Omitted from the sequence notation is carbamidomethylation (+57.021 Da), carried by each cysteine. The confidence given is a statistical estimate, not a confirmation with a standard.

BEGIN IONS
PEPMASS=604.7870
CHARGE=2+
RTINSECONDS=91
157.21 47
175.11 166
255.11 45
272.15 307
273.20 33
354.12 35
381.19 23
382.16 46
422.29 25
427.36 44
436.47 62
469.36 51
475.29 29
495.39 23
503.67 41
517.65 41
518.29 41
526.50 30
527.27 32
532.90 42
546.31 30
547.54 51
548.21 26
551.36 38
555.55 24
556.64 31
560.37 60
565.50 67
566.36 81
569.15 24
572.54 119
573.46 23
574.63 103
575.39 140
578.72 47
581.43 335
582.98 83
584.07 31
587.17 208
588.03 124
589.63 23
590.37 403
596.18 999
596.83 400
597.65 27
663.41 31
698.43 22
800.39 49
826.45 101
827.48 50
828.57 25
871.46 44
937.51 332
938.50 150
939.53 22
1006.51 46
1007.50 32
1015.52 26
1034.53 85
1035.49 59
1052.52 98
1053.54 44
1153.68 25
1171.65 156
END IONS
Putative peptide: RDHHSTHYR
Est. probability: 0.99
Molecular formula: C50H73N21O15
Theoretical neutral mass: 1207.5595 Da
Mass error: -0.0 ppm
Intensity explained: 43%
Backbone bonds with an ion: 7 of 8
What each peak is:
157.21,y1-H2O
175.11,y1
255.11,b2-NH3
272.15,b2
381.19,a3
469.36,y7^2
475.29,y3
546.31,b4
596.18,precursor-H2O^2
663.41,y5
800.39,y6
871.46,b7
937.51,y7
938.50,y7 iso1
1006.51,a8
1034.53,b8
1052.52,y8
1053.54,y8 iso1

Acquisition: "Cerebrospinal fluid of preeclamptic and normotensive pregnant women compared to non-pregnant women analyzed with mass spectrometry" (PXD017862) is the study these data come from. In terms of species, the sample is from Homo sapiens. Protease: trypsin. Note that the instrument was Orbitrap Fusion Lumos. Fragment m/z values are accurate only to about 0.5.